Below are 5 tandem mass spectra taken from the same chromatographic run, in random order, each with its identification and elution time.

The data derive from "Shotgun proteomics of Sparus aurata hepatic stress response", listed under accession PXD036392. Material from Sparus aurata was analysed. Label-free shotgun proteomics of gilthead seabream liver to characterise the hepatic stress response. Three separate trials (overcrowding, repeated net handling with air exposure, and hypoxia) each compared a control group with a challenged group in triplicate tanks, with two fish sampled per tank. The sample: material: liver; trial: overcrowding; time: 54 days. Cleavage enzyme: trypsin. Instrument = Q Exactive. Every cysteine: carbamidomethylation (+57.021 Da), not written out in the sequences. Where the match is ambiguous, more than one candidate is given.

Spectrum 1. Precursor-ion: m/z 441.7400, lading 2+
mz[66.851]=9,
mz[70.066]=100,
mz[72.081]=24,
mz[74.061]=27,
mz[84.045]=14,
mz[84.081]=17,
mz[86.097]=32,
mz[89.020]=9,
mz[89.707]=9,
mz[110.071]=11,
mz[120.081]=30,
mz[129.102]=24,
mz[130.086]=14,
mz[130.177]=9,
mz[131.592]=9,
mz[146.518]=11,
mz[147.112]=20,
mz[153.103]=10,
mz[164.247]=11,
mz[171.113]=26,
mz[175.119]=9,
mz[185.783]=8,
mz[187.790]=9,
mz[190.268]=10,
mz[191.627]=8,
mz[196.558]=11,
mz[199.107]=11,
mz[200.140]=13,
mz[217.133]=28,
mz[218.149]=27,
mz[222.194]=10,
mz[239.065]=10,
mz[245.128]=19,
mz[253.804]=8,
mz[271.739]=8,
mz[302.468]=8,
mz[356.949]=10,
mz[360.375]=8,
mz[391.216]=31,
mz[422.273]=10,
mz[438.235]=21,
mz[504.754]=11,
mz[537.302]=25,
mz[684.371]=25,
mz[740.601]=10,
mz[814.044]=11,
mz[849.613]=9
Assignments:
m/z 70.066: immonium P
m/z 391.216: y7^2
m/z 120.081: immonium F
m/z 217.133: PF-CO internal
m/z 74.061: a1
m/z 218.149: y2
m/z 171.113: a2
m/z 537.302: y5
m/z 684.371: y6
m/z 72.081: immonium V
m/z 129.102: y1-H2O
m/z 438.235: y4
m/z 147.112: y1
m/z 245.128: PF internal
m/z 84.081: immonium K-NH3
m/z 130.086: y1-NH3
m/z 200.140: y2-H2O
m/z 199.107: b2
Best candidate: TPFVGYAK (prob. 0.99)
Retention time: 43.2 min

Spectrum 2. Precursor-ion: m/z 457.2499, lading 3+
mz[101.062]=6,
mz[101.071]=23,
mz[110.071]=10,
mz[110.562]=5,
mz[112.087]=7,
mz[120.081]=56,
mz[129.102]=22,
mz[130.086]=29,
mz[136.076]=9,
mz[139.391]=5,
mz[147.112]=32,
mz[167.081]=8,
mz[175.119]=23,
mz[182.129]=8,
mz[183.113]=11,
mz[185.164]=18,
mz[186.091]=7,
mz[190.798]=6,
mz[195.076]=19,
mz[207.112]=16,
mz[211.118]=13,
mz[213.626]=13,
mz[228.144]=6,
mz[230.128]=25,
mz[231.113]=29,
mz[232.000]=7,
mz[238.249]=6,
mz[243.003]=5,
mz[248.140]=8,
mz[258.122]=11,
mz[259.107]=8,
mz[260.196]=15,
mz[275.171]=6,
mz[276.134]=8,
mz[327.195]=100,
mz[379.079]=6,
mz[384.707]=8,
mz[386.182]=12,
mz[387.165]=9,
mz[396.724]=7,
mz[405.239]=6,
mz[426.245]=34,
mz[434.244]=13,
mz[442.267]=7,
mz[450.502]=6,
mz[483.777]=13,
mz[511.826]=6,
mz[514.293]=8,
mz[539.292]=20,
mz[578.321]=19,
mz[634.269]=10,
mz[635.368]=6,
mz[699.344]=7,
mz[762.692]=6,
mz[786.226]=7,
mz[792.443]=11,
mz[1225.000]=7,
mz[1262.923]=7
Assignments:
m/z 327.195: y6^2
m/z 120.081: immonium F
m/z 426.245: y4
m/z 175.119: y1
m/z 101.071: a1
m/z 539.292: y10-NH3^2
m/z 483.777: y9^2
m/z 213.626: y4^2
m/z 434.244: y8^2
m/z 386.182: b3-H2O
m/z 258.122: b2-H2O
m/z 387.165: b3-NH3
m/z 259.107: b2-NH3
m/z 248.140: a2
m/z 276.134: b2
m/z 384.707: y7^2
m/z 699.344: b6-H2O
m/z 112.087: immonium R-NH3
m/z 228.144: AR internal
Best candidate: QFQVVDARPPGR (prob. 0.99)
Retention time: 43.7 min

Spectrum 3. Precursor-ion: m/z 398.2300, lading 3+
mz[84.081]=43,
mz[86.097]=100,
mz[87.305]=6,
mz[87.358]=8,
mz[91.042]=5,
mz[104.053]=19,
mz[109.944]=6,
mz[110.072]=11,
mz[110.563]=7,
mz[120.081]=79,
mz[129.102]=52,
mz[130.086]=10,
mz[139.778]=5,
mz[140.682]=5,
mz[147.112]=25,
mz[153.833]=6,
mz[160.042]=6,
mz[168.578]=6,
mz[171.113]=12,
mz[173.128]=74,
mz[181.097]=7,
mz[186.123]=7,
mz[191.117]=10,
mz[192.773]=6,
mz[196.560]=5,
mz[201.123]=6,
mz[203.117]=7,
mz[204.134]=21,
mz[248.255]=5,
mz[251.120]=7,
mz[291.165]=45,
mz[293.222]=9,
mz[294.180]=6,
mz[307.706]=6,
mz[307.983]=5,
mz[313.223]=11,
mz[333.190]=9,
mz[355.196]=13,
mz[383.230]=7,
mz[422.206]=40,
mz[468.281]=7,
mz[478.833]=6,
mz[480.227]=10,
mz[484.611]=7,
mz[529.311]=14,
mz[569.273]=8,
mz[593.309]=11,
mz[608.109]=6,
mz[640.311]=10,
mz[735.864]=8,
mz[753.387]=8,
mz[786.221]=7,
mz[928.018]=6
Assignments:
m/z 86.097: immonium L/I
m/z 120.081: immonium F
m/z 129.102: y1-H2O
m/z 291.165: y3
m/z 84.081: immonium K-NH3
m/z 422.206: y4
m/z 147.112: y1
m/z 204.134: y2
m/z 104.053: immonium M
m/z 640.311: y6
m/z 130.086: y1-NH3
m/z 569.273: y5
m/z 753.387: y7
m/z 186.123: y2-H2O
m/z 383.230: PTLA internal
Best candidate: LKPTLAFMSGK (prob. 0.99)
Retention time: 63.0 min

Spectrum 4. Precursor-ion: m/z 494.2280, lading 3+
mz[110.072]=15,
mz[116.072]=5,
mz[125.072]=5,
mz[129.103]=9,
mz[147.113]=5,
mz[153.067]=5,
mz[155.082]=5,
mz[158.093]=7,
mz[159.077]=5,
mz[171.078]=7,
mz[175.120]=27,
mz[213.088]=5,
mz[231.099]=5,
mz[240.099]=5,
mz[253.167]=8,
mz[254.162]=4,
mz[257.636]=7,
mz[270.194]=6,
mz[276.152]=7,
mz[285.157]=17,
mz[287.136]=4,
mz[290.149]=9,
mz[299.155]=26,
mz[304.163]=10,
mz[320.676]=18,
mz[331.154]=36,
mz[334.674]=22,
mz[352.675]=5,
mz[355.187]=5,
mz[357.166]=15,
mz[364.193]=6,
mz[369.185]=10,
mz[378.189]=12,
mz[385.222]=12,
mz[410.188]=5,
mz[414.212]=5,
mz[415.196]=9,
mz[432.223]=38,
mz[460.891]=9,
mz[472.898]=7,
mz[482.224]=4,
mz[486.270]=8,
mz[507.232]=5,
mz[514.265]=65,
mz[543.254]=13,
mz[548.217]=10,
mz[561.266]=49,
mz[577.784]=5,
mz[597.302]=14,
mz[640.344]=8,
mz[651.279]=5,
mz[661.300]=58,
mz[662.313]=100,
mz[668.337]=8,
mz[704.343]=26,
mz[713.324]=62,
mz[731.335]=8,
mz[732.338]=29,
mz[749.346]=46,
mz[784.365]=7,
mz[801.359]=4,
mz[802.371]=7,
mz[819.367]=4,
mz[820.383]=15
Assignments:
m/z 662.313: y5
m/z 514.265: b4
m/z 661.300: b5
m/z 561.266: y4
m/z 749.346: y6
m/z 432.223: y3
m/z 331.154: b5^2
m/z 732.338: b6
m/z 175.120: y1
m/z 704.343: a6
m/z 820.383: y7
m/z 597.302: b5-CH4SO
m/z 543.254: y4-H2O
m/z 385.222: b3
m/z 304.163: y2
m/z 548.217: RDEM(ox) internal
m/z 415.196: y3-NH3
m/z 668.337: b6-CH4SO
m/z 253.167: b2-NH3
m/z 731.335: y6-H2O
m/z 486.270: a4
m/z 802.371: y7-H2O
m/z 257.636: b4^2
m/z 158.093: y1-NH3
m/z 472.898: parent-CH4SO^3
m/z 270.194: b2
m/z 414.212: y3-H2O
m/z 213.088: TE-H2O internal
m/z 231.099: TE internal
m/z 410.188: b7^2
m/z 159.077: AS internal
m/z 287.136: y2-NH3
m/z 801.359: b7-H2O
m/z 819.367: b7
Best candidate: IRDEM(ox)ASTEQER (prob. 0.99)
Retention time: 18.6 min

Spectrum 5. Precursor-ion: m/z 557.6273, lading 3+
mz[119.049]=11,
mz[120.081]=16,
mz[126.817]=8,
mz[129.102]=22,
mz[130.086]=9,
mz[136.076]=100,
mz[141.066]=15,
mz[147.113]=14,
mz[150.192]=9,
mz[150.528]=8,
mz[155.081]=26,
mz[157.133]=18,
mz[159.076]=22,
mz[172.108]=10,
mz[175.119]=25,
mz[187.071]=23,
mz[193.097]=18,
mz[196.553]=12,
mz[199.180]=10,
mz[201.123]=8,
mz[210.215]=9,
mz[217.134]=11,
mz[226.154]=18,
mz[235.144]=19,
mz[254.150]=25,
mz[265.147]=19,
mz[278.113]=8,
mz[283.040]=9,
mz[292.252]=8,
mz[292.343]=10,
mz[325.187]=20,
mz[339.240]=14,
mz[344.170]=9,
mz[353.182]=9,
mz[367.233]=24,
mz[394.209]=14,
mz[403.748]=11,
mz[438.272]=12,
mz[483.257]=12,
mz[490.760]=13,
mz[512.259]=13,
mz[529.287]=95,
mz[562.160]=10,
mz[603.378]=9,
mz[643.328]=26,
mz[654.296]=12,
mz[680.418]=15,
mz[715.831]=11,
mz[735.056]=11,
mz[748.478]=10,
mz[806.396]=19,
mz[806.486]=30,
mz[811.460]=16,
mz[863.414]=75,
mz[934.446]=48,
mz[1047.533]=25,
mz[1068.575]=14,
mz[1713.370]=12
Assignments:
m/z 136.076: immonium Y
m/z 529.287: y4
m/z 863.414: y7
m/z 934.446: y8
m/z 155.081: PG internal
m/z 643.328: y5
m/z 254.150: PGV internal
m/z 175.119: y1
m/z 1047.533: y9
m/z 367.233: PGVI internal
m/z 187.071: b2
m/z 159.076: a2
m/z 325.187: APGV internal
m/z 265.147: y4^2
m/z 806.396: y6
m/z 512.259: y4-NH3
m/z 344.170: y2-NH3
m/z 278.113: YN internal
Best candidate: ADAPGVILAGYNPAWR (prob. 0.99)
Retention time: 115.4 min